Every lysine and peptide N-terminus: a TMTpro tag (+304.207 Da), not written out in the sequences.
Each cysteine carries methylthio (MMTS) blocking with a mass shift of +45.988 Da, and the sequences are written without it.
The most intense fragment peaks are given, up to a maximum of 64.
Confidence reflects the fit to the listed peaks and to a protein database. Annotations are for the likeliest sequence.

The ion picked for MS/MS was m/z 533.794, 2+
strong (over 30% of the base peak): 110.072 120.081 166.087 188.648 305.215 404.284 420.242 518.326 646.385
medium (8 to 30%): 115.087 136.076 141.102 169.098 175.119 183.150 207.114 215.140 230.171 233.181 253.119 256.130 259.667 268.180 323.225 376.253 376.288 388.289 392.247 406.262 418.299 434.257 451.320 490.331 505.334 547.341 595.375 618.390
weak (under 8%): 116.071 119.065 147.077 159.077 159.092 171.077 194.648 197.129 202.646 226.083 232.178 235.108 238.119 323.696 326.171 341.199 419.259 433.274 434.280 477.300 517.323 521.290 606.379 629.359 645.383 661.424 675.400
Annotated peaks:
* 646.385 = b3
* 518.326 = b2
* 120.081 = immonium F
* 404.284 = b1
* 305.215 = cleaved tag
* 166.087 = y1
* 618.390 = a3
* 376.288 = a1
* 253.119 = y2
* 256.130 = internal PAS
* 490.331 = a2
* 629.359 = b3-NH3
* 238.119 = internal PAS-H2O
* 235.108 = y2-H2O
Assignment: VNQPASF
Estimated probability: 95%
Formula: C42[13C]7H76N10[15N]2O14 | Calculated monoisotopic mass: 1065.5779 Da | Intensity explained: 42% | Measured neutral mass: 1065.573 Da | Order not fixed by the main ion series: P4-A5

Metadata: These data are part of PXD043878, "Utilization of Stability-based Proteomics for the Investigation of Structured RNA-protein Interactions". Origin (species): Homo sapiens. Sample details: strain: LNCaP; material: nuclear lysate. The digestion used trypsin. Fragment spectra were generated by HCD and measured on Orbitrap Exploris 480.